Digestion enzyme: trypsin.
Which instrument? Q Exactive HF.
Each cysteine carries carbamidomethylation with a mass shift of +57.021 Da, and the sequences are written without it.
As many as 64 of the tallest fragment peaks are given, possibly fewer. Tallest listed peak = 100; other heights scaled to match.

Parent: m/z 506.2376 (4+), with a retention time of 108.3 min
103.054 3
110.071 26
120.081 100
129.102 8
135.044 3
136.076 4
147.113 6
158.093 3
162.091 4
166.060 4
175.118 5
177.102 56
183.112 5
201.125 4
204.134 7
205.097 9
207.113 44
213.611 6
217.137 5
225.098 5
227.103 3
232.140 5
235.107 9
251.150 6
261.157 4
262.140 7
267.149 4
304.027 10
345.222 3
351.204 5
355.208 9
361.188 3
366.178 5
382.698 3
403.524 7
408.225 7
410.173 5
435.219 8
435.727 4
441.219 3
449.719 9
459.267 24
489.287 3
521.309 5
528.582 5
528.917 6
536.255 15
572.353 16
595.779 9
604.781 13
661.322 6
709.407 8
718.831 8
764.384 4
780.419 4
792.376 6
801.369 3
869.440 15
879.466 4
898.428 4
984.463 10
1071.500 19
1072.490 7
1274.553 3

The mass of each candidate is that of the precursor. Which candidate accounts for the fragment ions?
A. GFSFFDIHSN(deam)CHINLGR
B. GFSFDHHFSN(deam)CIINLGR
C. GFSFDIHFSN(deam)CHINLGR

The answer is A, GFSFFDIHSN(deam)CHINLGR. How many b and y ions match? 20 for A, 8 for B and 15 for C.

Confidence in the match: very strong
Assignments: 110.071 is imm H | 120.081 is imm F | 158.093 is y1-NH3 | 175.118 is y1 | 177.102 is a2 | 205.097 is b2 | 207.113 is int FS-CO | 225.098 is int HS | 232.140 is y2 | 235.107 is int FS | 251.150 is int IH | 345.222 is y3 | 355.208 is y6++ | 366.178 is int DIH | 403.524 is y10+++ | 410.173 is int FFD | 435.219 is y7++ | 441.219 is y11+++ | 459.267 is y4 | 528.582 is y13+++ | 528.917 is y13+++ isotope | 536.255 is y9++ | 572.353 is y5 | 595.779 is y10-H2O++ | 604.781 is y10++ | 661.322 is y11++ | 709.407 is y6 | 718.831 is y12++ | 792.376 is y13++ | 869.440 is y7 | 984.463 is y8 | 1071.500 is y9